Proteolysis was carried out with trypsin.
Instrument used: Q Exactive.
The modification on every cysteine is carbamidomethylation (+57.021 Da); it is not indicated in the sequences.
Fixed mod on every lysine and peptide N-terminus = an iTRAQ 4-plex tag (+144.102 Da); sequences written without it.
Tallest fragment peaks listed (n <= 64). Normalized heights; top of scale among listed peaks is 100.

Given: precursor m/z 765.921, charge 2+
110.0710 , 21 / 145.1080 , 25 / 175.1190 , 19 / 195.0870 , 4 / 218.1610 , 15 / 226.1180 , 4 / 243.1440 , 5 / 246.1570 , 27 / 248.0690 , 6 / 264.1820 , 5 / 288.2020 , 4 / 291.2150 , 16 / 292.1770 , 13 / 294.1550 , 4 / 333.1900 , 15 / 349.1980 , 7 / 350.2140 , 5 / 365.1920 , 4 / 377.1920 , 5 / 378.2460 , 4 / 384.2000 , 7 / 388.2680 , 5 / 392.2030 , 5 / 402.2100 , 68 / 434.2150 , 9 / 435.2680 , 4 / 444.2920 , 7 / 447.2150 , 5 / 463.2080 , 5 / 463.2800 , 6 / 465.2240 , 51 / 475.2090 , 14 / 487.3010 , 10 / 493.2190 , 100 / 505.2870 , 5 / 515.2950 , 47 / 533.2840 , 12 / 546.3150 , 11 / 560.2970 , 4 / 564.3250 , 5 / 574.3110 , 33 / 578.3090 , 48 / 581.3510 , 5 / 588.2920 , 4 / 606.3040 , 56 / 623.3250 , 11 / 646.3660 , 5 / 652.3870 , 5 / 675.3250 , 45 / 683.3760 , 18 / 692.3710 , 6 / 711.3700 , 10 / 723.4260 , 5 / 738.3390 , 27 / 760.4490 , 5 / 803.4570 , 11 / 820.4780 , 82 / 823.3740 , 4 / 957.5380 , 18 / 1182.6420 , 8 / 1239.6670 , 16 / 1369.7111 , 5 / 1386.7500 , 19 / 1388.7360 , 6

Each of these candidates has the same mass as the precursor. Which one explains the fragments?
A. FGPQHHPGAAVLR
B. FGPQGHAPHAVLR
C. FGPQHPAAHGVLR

Option C.

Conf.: 99%
Marked peaks: {"110.0710": "immonium H", "145.1080": "cleaved tag", "175.1190": "y1", "264.1820": "a1", "288.2020": "y2", "292.1770": "b1", "294.1550": "int. HGV", "349.1980": "b2", "365.1920": "int. AHGV", "377.1920": "int. HPAA", "434.2150": "int. QHPA", "444.2920": "y4", "533.2840": "int. PAAHGV", "546.3150": "a4", "564.3250": "y5-NH3", "574.3110": "b4", "581.3510": "y5", "652.3870": "y6", "683.3760": "a5", "711.3700": "b5", "723.4260": "y7", "803.4570": "y8-NH3", "820.4780": "y8", "957.5380": "y9", "1182.6420": "y11", "1239.6670": "y12"}